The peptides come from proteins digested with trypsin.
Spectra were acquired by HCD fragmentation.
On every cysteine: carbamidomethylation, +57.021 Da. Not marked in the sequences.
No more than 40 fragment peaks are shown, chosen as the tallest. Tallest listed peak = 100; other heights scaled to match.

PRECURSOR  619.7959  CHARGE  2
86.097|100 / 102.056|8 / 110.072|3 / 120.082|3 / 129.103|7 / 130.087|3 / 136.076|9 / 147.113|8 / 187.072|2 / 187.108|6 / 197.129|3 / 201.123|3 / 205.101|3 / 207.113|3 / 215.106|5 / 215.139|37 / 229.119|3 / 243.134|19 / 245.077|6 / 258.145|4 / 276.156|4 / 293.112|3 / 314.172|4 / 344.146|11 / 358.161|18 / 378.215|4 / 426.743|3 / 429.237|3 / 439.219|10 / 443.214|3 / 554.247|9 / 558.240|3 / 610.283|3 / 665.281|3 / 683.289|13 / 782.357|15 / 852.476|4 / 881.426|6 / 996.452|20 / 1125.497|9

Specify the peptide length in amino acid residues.
Number of residues: 10.

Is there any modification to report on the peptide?
The answer is no.

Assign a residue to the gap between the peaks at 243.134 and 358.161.
The difference is 115.027, which corresponds to aspartate (D), residue mass 115.027.

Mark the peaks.
| m/z | ion |
|---|---|
| 147.113 | y1 +K |
| 276.156 | y2 +E |
| 439.219 | y3 +Y |
| 554.247 | y4 +D |
| 683.289 | y5 +E |
| 782.357 | y6 +V |
| 881.426 | y7 +V |
| 996.452 | y8 +D |
| 1125.497 | y9 +E |
| 243.134 | b2 +IE |
| 358.161 | b3 +D |
| 129.103 | y1-H2O |
| 130.087 | y1-NH3 |
| 258.145 | y2-H2O |
| 665.281 | y5-H2O |
| 215.139 | a2 |
| 201.123 | VE-CO internal |
| 229.119 | VE internal |
| 245.077 | ED internal |
| 293.112 | YE internal |
| 314.172 | DVV internal |
| 344.146 | EDV internal |
| 443.214 | EDVV internal |
| 86.097 | imm L/I |
| 102.056 | imm E |
| 136.076 | imm Y |

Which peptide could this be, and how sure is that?
IEDVVEDYEK (0.99)